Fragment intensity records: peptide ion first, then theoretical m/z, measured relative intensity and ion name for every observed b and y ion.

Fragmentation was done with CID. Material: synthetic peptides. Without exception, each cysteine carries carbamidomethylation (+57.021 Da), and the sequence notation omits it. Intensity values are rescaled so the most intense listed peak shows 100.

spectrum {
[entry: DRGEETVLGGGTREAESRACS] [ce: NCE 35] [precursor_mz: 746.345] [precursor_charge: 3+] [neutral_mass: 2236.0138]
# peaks
829.3925 : 100.0 (b16++) | 580.2508 : 84.3 (y5) | 983.4502 : 84.1 (y19++)
825.8969 : 51.4 (y16++) | 890.4182 : 48.7 (y17++) | 725.8388 : 42.7 (y14++)
729.3526 : 27.6 (b14++) | 669.2968 : 27.5 (y13++) | 709.2933 : 26.3 (y6)
688.2897 : 23.7 (b6) | 787.3581 : 20.5 (b7) | 909.3730 : 19.0 (y8)
664.8313 : 18.4 (b13++) | 780.3305 : 17.9 (y7) | 587.2420 : 14.8 (b5)
775.3730 : 13.8 (y15++) | 640.7860 : 12.3 (y12++) | 900.4421 : 11.8 (b8)
872.9084 : 10.5 (b17++) | 458.1994 : 10.4 (b4) | 493.2188 : 8.2 (y4)
957.4636 : 8.2 (b9) | 954.9395 : 8.1 (y18++) | 764.8712 : 7.9 (b15++)
272.1353 : 7.3 (b2) | 1014.4850 : 7.1 (b10) | 612.2753 : 6.4 (y11++)
1071.5065 : 5.0 (b11) | 583.7646 : 4.6 (y10++) | 533.2407 : 3.8 (y9++)
986.4776 : 2.8 (b19++) | 266.0805 : 2.4 (y2) | 1172.5542 : 2.1 (b12)
479.2354 : 2.1 (b9++) | 355.1503 : 2.0 (y6++) | 337.1176 : 1.8 (y3)
344.6485 : 1.6 (b6++) | 394.1827 : 1.4 (b7++) | 455.1902 : 1.3 (y8++)
329.1568 : 1.3 (b3) | 1166.5219 : 1.1 (y10) | 536.2569 : 1.1 (b11++)
294.1246 : 1.0 (b5++) | 1223.5433 : 0.8 (y11) | 450.7247 : 0.7 (b8++)
1061.5007 : 0.7 (y20++) | 1328.6553 : 0.5 (b13) | 1280.5648 : 0.2 (y12)
247.1130 : 0.1 (y4++)
}

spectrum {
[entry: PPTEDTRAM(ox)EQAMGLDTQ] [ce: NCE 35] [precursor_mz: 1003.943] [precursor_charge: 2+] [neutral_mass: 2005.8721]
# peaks
880.3849 : 100.0 (b16++) | 540.2300 : 30.5 (b5) | 1467.6566 : 25.7 (y13)
1343.5896 : 10.9 (b12) | 735.3342 : 10.8 (y7) | 930.9088 : 9.8 (b17++)
822.8715 : 8.1 (b15++) | 797.3788 : 7.9 (b7) | 1144.4939 : 7.6 (b10)
1474.6301 : 7.5 (b13) | 868.4159 : 7.2 (b8) | 1272.5525 : 6.7 (b11)
664.2971 : 5.8 (y6) | 955.4169 : 5.7 (y17++) | 863.3928 : 5.5 (y8)
533.2566 : 4.4 (y5) | 737.8187 : 4.4 (b13++) | 766.3294 : 4.2 (b14++)
734.3320 : 4.1 (y13++) | 856.3667 : 4.0 (y15++) | 672.2985 : 3.6 (b12++)
425.2031 : 3.4 (b4) | 476.2351 : 3.3 (y4) | 791.8455 : 2.9 (y14++)
572.7506 : 2.4 (b10++) | 1531.6516 : 2.3 (b14) | 641.2777 : 2.1 (b6)
508.2293 : 2.1 (b9++) | 1582.6836 : 2.1 (y14) | 1210.5078 : 2.0 (y11)
992.4354 : 1.8 (y9) | 683.8081 : 1.8 (y12++) | 1644.7356 : 1.8 (b15)
1139.4707 : 1.6 (y10) | 906.8906 : 1.2 (y16++) | 1015.4513 : 1.2 (b9)
296.1605 : 1.1 (b3) | 1711.7262 : 1.0 (y15) | 363.1510 : 0.8 (y3)
1812.7738 : 0.8 (y16) | 1759.7626 : 0.7 (b16) | 1909.8267 : 0.2 (y17)
}

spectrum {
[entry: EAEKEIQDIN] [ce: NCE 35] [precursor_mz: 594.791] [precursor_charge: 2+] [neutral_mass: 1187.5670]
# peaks
528.7640 : 100.0 (b9++) | 472.2220 : 37.0 (b8++) | 943.4367 : 18.6 (b8)
828.4098 : 14.1 (b7) | 700.3512 : 11.8 (b6) | 1056.5208 : 11.2 (b9)
489.2303 : 8.7 (y4) | 201.0870 : 6.1 (b2) | 361.1718 : 4.7 (y3)
458.2245 : 2.1 (b4) | 859.4520 : 1.9 (y7) | 246.1448 : 1.9 (y2)
530.2695 : 1.6 (y9++) | 330.1296 : 1.5 (b3) | 731.3570 : 1.3 (y6)
988.4946 : 1.0 (y8) | 494.7509 : 1.0 (y8++) | 602.3144 : 0.4 (y5)
1059.5317 : 0.3 (y9) | 430.2296 : 0.2 (y7++) | 294.1372 : 0.1 (b5++)
}

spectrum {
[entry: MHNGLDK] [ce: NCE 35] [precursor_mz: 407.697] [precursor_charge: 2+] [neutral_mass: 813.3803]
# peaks
546.2882 : 100.0 (y5) | 269.1067 : 74.0 (b2) | 342.1772 : 57.0 (y6++)
683.3471 : 42.4 (y6) | 668.2820 : 26.0 (b6) | 432.2453 : 13.1 (y4)
383.1496 : 11.2 (b3) | 375.2238 : 11.2 (y3) | 147.1128 : 11.0 (y1)
553.2551 : 10.5 (b5) | 262.1397 : 8.0 (y2) | 277.1312 : 2.6 (b5++)
440.1711 : 1.8 (b4) | 216.6263 : 0.5 (y4++)
}

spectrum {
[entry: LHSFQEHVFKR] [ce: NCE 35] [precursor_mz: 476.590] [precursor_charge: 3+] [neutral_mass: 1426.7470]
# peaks
589.3093 : 100.0 (y9++) | 251.1503 : 38.0 (b2) | 545.7933 : 13.8 (y8++)
450.2823 : 11.2 (y3) | 343.7085 : 9.5 (y5++) | 440.2090 : 8.3 (b7++)
657.8387 : 8.2 (y10++) | 549.3508 : 6.7 (y4) | 627.3250 : 4.4 (b10++)
175.1190 : 4.2 (y1) | 489.7432 : 3.3 (b8++) | 742.3519 : 3.1 (b6)
338.1823 : 2.6 (b3) | 686.4097 : 1.6 (y5) | 408.2298 : 1.1 (y6++)
303.2139 : 1.0 (y2) | 613.3093 : 0.9 (b5) | 815.4523 : 0.9 (y6)
563.2775 : 0.6 (b9++) | 879.4108 : 0.6 (b7) | 1125.5476 : 0.5 (b9)
275.1790 : 0.5 (y4++) | 978.4792 : 0.5 (b8) | 472.2591 : 0.3 (y7++)
243.1290 : 0.2 (b4++) | 943.5108 : 0.2 (y7) | 371.6796 : 0.1 (b6++)
1090.5792 : 0.1 (y8) | 152.1106 : 0.1 (y2++)
}

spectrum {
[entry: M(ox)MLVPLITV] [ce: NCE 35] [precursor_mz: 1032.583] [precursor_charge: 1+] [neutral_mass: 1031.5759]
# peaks
814.4565 : 100.0 (b7) | 542.3548 : 95.8 (y5) | 915.5042 : 32.1 (b8)
491.2356 : 16.9 (b4) | 392.1672 : 10.7 (b3) | 701.3724 : 10.6 (b6)
641.4232 : 7.0 (y6) | 754.5073 : 3.0 (y7) | 332.2180 : 1.3 (y3)
588.2884 : 0.6 (b5) | 445.3021 : 0.2 (y4) | 885.5478 : 0.1 (y8)
279.0832 : 0.1 (b2)
}

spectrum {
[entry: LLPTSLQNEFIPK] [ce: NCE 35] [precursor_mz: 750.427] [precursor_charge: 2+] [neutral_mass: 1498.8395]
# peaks
637.3430 : 100.0 (y11++) | 1256.6885 : 16.5 (b11) | 1075.5782 : 9.1 (y9)
693.8850 : 5.7 (y12++) | 244.1656 : 5.2 (y2) | 1273.6787 : 4.3 (y11)
875.4622 : 3.6 (y7) | 1143.6045 : 2.6 (b10) | 625.3920 : 2.0 (b6)
357.2496 : 2.0 (y3) | 538.2928 : 1.9 (y9++) | 504.3181 : 1.5 (y4)
988.5462 : 1.3 (y8) | 512.3079 : 1.0 (b5) | 633.3607 : 0.9 (y5)
425.2758 : 0.9 (b4) | 996.5360 : 0.9 (b9) | 867.4935 : 0.8 (b8)
1176.6259 : 0.7 (y10) | 227.1754 : 0.6 (b2) | 438.2347 : 0.5 (y7++)
494.7767 : 0.3 (y8++) | 1353.7413 : 0.3 (b12) | 374.2054 : 0.2 (y6++)
753.4505 : 0.1 (b7) | 324.2282 : 0.1 (b3)
}

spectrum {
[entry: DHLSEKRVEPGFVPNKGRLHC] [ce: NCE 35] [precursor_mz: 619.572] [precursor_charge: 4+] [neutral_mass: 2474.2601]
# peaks
741.7320 : 100.0 (y19+++) | 766.4136 : 74.3 (b20+++) | 691.3615 : 44.1 (y12++)
747.8886 : 41.5 (b13++) | 582.2518 : 35.7 (b5) | 491.2560 : 33.3 (y8++)
704.0374 : 29.7 (y18+++) | 547.7831 : 28.8 (b9++) | 642.3140 : 27.6 (y5)
589.3141 : 27.3 (y15+++) | 698.3544 : 26.0 (b12++) | 253.0931 : 23.2 (b2)
981.5047 : 19.4 (y8) | 596.3094 : 18.3 (b10++) | 585.2926 : 14.8 (y4)
770.4090 : 14.8 (y6) | 675.0267 : 14.1 (y17+++) | 540.7902 : 13.5 (y9++)
366.1772 : 13.4 (b3) | 805.4170 : 12.3 (y14++) | 710.3468 : 12.0 (b6)
683.0326 : 12.0 (b18+++) | 531.2791 : 11.9 (b14+++) | 720.7273 : 10.3 (b19+++)
787.4183 : 10.0 (y20+++) | 537.2805 : 9.6 (y14+++) | 796.4150 : 8.8 (b14++)
179.0485 : 8.0 (y1) | 504.2576 : 7.7 (y13+++) | 884.4519 : 7.4 (y7)
853.4365 : 6.1 (b15++) | 483.2618 : 5.7 (b8++) | 611.9917 : 5.0 (b16+++)
453.2092 : 4.6 (b4) | 433.7276 : 4.2 (b7++) | 316.1074 : 4.1 (y2)
965.5163 : 4.0 (b8) | 385.7081 : 3.8 (y6++) | 429.1915 : 3.7 (y3)
866.4479 : 3.7 (b7) | 917.4839 : 3.5 (b16++) | 416.8826 : 3.3 (b11+++)
883.4676 : 2.8 (y15++) | 630.9989 : 2.1 (b17+++) | 322.5103 : 2.0 (b8+++)
1024.0453 : 1.9 (b18++) | 947.5151 : 1.9 (y16++) | 1094.5588 : 1.8 (b9)
321.6606 : 1.8 (y5++) | 227.1082 : 1.7 (b4++) | 365.5245 : 1.5 (b9+++)
442.7296 : 1.5 (y7++) | 215.0994 : 1.4 (y3++) | 295.4888 : 1.4 (y7+++)
289.4875 : 1.3 (b7+++) | 293.1499 : 1.2 (y4++) | 360.8625 : 1.2 (y9+++)
1055.5524 : 1.1 (y18++) | 257.4745 : 1.0 (y6+++) | 291.6295 : 0.6 (b5++)
614.3244 : 0.4 (y10++) | 1149.1167 : 0.4 (b20++) | 1080.5731 : 0.3 (y9)
1080.5873 : 0.3 (b19++) | 1494.7699 : 0.2 (b13) | 1395.7015 : 0.2 (b12)
1180.6239 : 0.1 (y20++) | 1227.6415 : 0.1 (y10) | 1510.7583 : 0.1 (y13)
}

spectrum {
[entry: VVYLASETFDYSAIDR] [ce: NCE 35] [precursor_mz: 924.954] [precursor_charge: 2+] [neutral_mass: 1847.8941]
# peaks
1087.5055 : 100.0 (y9) | 986.4578 : 80.4 (y8) | 561.2991 : 80.3 (y5)
1303.5801 : 77.9 (y11) | 839.3893 : 52.5 (y7) | 825.8859 : 51.7 (y14++)
863.4509 : 40.2 (b8) | 744.3542 : 37.5 (y13++) | 1288.6096 : 37.0 (b11)
1375.6416 : 35.7 (b12) | 1374.6172 : 34.6 (y12) | 474.2671 : 32.4 (y4)
1216.5481 : 30.3 (y10) | 724.3624 : 29.7 (y6) | 762.4033 : 29.4 (b7)
546.3286 : 28.9 (b5) | 1559.7628 : 20.7 (b14) | 1125.5463 : 17.7 (b10)
403.2299 : 16.7 (y3) | 475.2915 : 16.5 (b4) | 1487.7013 : 12.5 (y13)
290.1459 : 11.0 (y2) | 1010.5193 : 10.8 (b9) | 362.2074 : 7.6 (b3)
1446.6787 : 6.6 (b13) | 633.3607 : 6.6 (b6) | 1674.7898 : 4.6 (b15)
544.2563 : 4.5 (y9++) | 687.8123 : 2.8 (y12++) | 652.2937 : 2.5 (y11++)
493.7325 : 1.0 (y8++) | 608.7776 : 0.8 (y10++)
}

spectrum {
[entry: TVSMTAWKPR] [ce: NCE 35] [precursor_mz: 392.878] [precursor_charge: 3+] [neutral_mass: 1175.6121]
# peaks
488.7553 : 100.0 (y8++) | 201.1234 : 8.6 (b2) | 538.2895 : 1.3 (y9++)
445.2393 : 0.9 (y7++) | 379.7190 : 0.4 (y6++) | 272.1717 : 0.2 (y2)
288.1554 : 0.2 (b3) | 175.1190 : 0.1 (y1) | 586.3460 : 0.1 (y4)
400.2667 : 0.1 (y3) | 329.1952 : 0.1 (y5++) | 293.6766 : 0.1 (y4++)
758.4308 : 0.1 (y6) | 453.2311 : 0.1 (b8++) | 419.1959 : 0.1 (b4)
657.3831 : 0.1 (y5) | 591.2807 : 0.1 (b6) | 976.5033 : 0.1 (y8)
520.2435 : 0.1 (b5)
}

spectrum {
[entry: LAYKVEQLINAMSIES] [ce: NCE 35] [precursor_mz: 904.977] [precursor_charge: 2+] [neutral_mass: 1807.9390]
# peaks
1058.6245 : 100.0 (b9) | 751.3291 : 44.9 (y7) | 852.4554 : 44.0 (b15++)
1374.7450 : 36.2 (b12) | 1243.7045 : 26.2 (b11) | 945.5404 : 23.7 (b8)
832.4564 : 23.4 (b7) | 864.4131 : 16.4 (y8) | 1105.5558 : 15.8 (y10)
704.3978 : 15.3 (b6) | 1172.6674 : 13.9 (b10) | 812.9162 : 11.3 (y14++)
566.2490 : 11.0 (y5) | 1461.7617 : 10.1 (y13) | 1461.7770 : 10.1 (b13)
622.3559 : 9.6 (b11++) | 787.9342 : 8.8 (b14++) | 977.4972 : 8.8 (y9)
637.2861 : 8.7 (y6) | 1574.8611 : 8.6 (b14) | 435.2086 : 7.6 (y4)
687.8762 : 7.5 (b12++) | 731.3845 : 7.5 (y13++) | 731.3922 : 7.5 (b13++)
575.3552 : 6.4 (b5) | 848.4348 : 6.1 (y15++) | 1234.5984 : 5.1 (y11)
1333.6667 : 3.8 (y12) | 348.1765 : 3.3 (y3) | 348.1918 : 3.3 (b3)
476.2867 : 2.8 (b4) | 586.8373 : 2.7 (b10++) | 473.2738 : 2.1 (b8++)
529.8159 : 1.2 (b9++) | 1624.8251 : 0.4 (y14)
}

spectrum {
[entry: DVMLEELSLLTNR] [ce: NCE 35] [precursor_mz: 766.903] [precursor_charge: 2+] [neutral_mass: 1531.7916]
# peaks
616.3777 : 100.0 (y5) | 703.4097 : 75.6 (y6) | 917.4285 : 71.8 (b8)
503.2936 : 59.8 (y4) | 390.2096 : 49.5 (y3) | 830.3964 : 49.4 (b7)
1143.5966 : 48.5 (b10) | 1030.5126 : 44.8 (b9) | 717.3124 : 29.3 (b6)
1074.5790 : 21.5 (y9) | 659.8554 : 20.9 (y11++) | 816.4938 : 20.8 (y7)
945.5364 : 18.9 (y8) | 1244.6443 : 14.4 (b11) | 588.2698 : 12.4 (b5)
709.3896 : 9.6 (y12++) | 459.2272 : 7.4 (b4) | 346.1431 : 7.2 (b3)
1187.6631 : 5.3 (y10) | 1358.6871 : 4.9 (b12) | 289.1619 : 3.9 (y2)
594.3351 : 3.1 (y10++) | 537.7931 : 1.8 (y9++) | 352.2085 : 1.3 (y6++)
473.2718 : 1.2 (y8++) | 1318.7035 : 0.6 (y11) | 1417.7720 : 0.3 (y12)
}

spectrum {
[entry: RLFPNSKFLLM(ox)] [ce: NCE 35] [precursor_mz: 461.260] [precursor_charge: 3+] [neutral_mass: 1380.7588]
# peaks
608.8637 : 100.0 (b10++) | 417.2609 : 50.2 (b3) | 166.0532 : 36.2 (y1)
279.1373 : 21.0 (y2) | 552.3217 : 20.0 (b9++) | 754.4167 : 8.5 (y6)
539.2898 : 8.0 (y4) | 628.3566 : 7.3 (b5) | 358.1979 : 6.3 (b6++)
667.3848 : 6.0 (y5) | 270.1924 : 5.6 (b2) | 314.6819 : 5.5 (b5++)
715.3886 : 5.2 (b6) | 483.2599 : 4.9 (y8++) | 377.7120 : 3.1 (y6++)
495.7796 : 3.0 (b8++) | 422.2454 : 2.7 (b7++) | 392.2214 : 2.2 (y3)
257.6605 : 2.1 (b4++) | 556.7941 : 1.8 (y9++) | 868.4597 : 1.3 (y7)
514.3137 : 1.1 (b4) | 334.1960 : 0.5 (y5++) | 843.4835 : 0.3 (b7)
209.1341 : 0.1 (b3++) | 965.5125 : 0.1 (y8) | 990.5519 : 0.1 (b8)
1103.6360 : 0.1 (b9)
}

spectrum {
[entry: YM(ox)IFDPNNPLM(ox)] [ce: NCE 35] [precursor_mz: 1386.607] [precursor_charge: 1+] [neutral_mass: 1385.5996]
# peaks
701.3287 : 100.0 (y6) | 1011.4241 : 71.1 (b8) | 1221.5609 : 57.8 (b10)
816.3557 : 49.2 (y7) | 686.2854 : 17.5 (b5) | 1076.5081 : 15.0 (y9)
963.4241 : 14.0 (y8) | 897.3811 : 13.0 (b7) | 490.2330 : 7.9 (y4)
1108.4768 : 5.2 (b9) | 604.2759 : 3.7 (y5) | 571.2585 : 3.3 (b4)
424.1901 : 2.8 (b3) | 783.3382 : 2.2 (b6) | 1223.5435 : 1.6 (y10)
}